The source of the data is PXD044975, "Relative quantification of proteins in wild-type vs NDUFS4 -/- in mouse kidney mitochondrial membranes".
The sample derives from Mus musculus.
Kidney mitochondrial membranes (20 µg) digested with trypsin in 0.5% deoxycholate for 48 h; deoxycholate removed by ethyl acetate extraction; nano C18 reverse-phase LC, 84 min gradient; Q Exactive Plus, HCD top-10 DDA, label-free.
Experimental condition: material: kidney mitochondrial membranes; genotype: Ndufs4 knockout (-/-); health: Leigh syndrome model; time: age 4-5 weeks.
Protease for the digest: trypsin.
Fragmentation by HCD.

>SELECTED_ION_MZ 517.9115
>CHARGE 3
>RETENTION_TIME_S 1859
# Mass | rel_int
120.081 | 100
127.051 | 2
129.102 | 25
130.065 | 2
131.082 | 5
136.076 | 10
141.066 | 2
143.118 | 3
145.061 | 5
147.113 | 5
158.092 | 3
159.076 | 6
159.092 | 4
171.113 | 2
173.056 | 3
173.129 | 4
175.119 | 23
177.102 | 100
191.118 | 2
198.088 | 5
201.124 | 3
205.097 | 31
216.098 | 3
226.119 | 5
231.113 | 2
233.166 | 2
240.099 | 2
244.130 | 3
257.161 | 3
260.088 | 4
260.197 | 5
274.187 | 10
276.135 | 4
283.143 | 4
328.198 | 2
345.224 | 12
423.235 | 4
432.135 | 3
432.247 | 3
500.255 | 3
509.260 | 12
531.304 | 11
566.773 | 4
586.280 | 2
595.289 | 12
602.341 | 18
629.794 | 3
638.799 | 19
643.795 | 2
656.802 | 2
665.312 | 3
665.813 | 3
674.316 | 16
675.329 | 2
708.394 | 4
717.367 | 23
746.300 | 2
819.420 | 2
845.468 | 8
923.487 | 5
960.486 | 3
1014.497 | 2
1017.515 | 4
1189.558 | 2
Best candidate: GFASGDGDKDAWAVR [near certain]
Elemental formula: C67H98N20O23; Monoisotopic mass: 1550.7114 Da; Error: +0.8 ppm; Bonds covered: 13 of 14; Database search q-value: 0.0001; Source protein: Aspartate aminotransferase, mitochondrial (Got2, P05202); Location: 248-262; Protein's organism: Mus musculus; Precursor neutral mass: 1550.713 Da; Residues whose order the peaks leave open: G1-F2
Interpreted peaks:
175.119 → y1
274.187 → y2
345.224 → y3
531.304 → y4
602.341 → y5
717.367 → y6
845.468 → y7
423.235 → y7 2+
960.486 → y8
1017.515 → y9
509.260 → y9 2+
566.773 → y10 2+
1189.558 → y11
595.289 → y11 2+
638.799 → y12 2+
674.316 → y13 2+
205.097 → b2
276.135 → b3
158.092 → y1-NH3
257.161 → y2-NH3
328.198 → y3-NH3
500.255 → y9-H2O 2+
586.280 → y11-H2O 2+
629.794 → y12-H2O 2+
665.312 → y13-H2O 2+
177.102 → a2
127.051 → int(SG-H2O)
131.082 → int(AS-CO)
141.066 → int(AS-H2O)
143.118 → int(AV-CO)
145.061 → int(SG)
159.076 → int(AS)
171.113 → int(AV)
173.056 → int(GD)
198.088 → int(ASG-H2O)
216.098 → int(ASG)
244.130 → int(DK)
260.088 → int(SGD)
120.081 → Imm-F
159.092 → Imm-W
665.813 → y13-H2O 2+ iso1